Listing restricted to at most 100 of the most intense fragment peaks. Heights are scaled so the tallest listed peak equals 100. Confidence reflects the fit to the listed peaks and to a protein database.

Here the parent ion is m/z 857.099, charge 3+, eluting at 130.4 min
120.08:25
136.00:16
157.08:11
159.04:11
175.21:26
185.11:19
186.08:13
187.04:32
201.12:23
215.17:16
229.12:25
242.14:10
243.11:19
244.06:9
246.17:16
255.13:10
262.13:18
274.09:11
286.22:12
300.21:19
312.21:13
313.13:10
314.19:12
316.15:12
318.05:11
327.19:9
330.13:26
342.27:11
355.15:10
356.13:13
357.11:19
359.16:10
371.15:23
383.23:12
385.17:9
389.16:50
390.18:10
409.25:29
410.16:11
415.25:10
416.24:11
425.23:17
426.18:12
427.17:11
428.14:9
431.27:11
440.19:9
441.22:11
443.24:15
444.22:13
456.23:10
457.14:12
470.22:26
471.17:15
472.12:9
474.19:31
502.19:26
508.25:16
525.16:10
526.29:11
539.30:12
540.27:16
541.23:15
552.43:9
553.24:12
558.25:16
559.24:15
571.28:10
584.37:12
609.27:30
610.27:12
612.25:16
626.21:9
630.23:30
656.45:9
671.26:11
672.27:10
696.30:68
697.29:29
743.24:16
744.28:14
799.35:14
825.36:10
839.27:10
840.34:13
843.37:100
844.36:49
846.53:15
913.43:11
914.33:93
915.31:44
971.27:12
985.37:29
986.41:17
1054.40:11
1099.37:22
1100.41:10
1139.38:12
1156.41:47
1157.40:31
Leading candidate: ADSDIGALDLTLDIGNAAFSTVFSR [0.99]
Calculated mass: 2568.2708 Da | Matched intensity: 51% | Bonds covered: 18 of 24 | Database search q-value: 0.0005 | Protein: Uncharacterized protein (SPN3US_0252, G5DEZ5) | Protein positions: 88-112 | Observed mass: 2568.275 Da
Matched peaks: 120.08 immonium F; 157.08 y1-H2O; 159.04 a2; 175.21 y1; 187.04 b2; 262.13 y2; 274.09 b3; 389.16 b4; 390.18 b4+i; 409.25 y3; 410.16 y3+i; 502.19 b5; 508.25 y4; 609.27 y5; 610.27 y5+i; 612.25 b7-H2O; 630.23 b7; 696.30 y6; 697.29 y6+i; 743.24 b8; 840.34 b9-H2O; 843.37 y7; 844.36 y7+i; 914.33 y8; 915.31 y8+i; 971.27 b10; 985.37 y9; 986.41 y9+i; 1054.40 b11-H2O; 1099.37 y10; 1100.41 y10+i; 1156.41 y11; 1157.40 y11+i

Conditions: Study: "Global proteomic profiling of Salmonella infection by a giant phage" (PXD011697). Origin (species): Salmonella phage SPN3US. Recorded for this sample: material: cells; medium: M9CA medium with glucose. Digested with trypsin. Acquisition was done on Orbitrap Fusion Lumos. Fragment masses are of low resolution, good to about 0.5 m/z.